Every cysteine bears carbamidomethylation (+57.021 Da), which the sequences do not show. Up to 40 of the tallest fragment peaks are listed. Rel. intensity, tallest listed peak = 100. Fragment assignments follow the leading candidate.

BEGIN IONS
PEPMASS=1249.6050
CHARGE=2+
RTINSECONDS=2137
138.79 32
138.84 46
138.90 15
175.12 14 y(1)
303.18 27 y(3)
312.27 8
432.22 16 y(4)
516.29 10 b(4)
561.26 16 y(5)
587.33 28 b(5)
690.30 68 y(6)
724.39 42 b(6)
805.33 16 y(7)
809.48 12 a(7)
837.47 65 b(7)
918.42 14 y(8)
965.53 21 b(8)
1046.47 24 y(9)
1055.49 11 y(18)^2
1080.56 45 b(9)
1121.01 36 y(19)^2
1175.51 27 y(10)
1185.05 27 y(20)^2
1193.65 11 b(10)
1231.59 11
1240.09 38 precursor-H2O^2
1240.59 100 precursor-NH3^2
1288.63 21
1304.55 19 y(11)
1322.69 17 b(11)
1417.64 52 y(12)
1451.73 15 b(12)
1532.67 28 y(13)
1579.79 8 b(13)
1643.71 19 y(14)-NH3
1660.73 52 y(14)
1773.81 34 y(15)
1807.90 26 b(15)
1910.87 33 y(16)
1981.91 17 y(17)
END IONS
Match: KKMQAHIQDLEEQLDEEEGAR via the M+1 peak
Match probability: 0.99
Alternatives: n/a
PTMs: none
Matched intensity: 88%
From protein: Myosin-10 (MYH10, P35580)
Protein positions: 946-966
Observed mass: 2497.195 Da (M+1 peak)

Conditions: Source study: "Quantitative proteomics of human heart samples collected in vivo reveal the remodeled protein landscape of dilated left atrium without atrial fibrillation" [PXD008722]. The origin of the sample is Homo sapiens. Proteins were proteolysed with trypsin. Fragmentation: HCD; instrument: Q Exactive.